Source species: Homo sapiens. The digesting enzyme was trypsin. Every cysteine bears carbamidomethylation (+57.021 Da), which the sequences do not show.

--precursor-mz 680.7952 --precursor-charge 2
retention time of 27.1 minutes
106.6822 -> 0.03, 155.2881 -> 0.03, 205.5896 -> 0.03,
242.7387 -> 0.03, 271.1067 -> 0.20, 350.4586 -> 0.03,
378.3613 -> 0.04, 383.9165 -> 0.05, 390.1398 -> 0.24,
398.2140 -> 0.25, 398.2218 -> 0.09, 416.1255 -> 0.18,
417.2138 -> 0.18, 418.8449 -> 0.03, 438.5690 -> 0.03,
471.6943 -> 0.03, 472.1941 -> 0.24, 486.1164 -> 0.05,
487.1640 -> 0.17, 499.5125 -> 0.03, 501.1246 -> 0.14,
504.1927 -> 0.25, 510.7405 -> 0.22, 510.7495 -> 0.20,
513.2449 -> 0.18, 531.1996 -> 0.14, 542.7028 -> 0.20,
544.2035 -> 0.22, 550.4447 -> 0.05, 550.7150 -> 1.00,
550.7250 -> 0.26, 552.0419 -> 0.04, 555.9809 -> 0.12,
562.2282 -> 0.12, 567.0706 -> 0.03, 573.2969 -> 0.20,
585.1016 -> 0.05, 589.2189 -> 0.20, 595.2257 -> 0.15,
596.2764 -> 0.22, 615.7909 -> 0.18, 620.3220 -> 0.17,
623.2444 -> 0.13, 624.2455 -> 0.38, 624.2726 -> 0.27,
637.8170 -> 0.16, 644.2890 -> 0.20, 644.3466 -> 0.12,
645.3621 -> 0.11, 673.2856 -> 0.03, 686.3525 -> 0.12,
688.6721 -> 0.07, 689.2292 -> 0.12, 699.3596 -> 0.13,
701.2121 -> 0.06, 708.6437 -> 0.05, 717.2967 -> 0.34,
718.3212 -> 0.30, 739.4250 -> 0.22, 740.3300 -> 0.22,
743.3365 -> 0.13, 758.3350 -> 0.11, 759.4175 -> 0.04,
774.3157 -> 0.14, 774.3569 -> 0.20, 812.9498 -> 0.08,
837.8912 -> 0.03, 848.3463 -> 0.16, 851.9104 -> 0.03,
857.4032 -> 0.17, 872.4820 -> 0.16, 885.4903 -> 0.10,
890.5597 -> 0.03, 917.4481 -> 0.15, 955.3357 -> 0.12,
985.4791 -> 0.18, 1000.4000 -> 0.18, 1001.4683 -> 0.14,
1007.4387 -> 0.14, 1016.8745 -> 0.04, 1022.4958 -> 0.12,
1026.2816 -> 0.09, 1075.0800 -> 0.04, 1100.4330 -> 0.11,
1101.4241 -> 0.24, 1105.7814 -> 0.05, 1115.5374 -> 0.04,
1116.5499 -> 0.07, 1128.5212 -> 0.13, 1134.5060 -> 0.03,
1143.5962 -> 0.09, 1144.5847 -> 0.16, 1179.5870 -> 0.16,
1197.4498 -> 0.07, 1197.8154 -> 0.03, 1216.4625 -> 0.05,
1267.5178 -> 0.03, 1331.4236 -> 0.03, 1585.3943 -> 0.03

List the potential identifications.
{"LFHDMNVNY(ph)K": 0.99}

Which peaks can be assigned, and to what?
390.1398 (y2); 398.2218 (b3); 487.1640 (y3-NH3); 504.1927 (y3); 513.2449 (b4); 550.7150 (y8^2); 624.2455 (y9^2); 644.2890 (b5); 717.2967 (y5); 740.3300 (b6-H2O); 758.3350 (b6); 848.3463 (y6); 857.4032 (b7); 1100.4330 (y8); 1197.4498 (b9-NH3)

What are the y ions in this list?
y2, y3, y5, y6, y8 and y9.